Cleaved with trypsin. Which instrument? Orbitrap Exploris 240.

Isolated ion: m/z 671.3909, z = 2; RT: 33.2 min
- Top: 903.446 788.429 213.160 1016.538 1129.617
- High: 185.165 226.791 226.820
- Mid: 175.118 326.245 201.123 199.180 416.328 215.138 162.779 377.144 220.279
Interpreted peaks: y1 = 175.118, a2 = 185.165, internal SL = 201.123, b2 = 213.160, b3 = 326.245, y7 = 788.429, y8 = 903.446, y9 = 1016.538, y10 = 1129.617
Rank 1: LVLLDGQEVSLR
Assignment confidence: strong
Competing matches: none close
Molecular formula: C59H104N16O19; Calculated monoisotopic mass: 1340.7664 Da; Precursor mass error: +0.7 ppm; Matched intensity: 79%; Neutral mass: 1340.767 Da; Residues the ladder does not order: L1-V2, G6-L11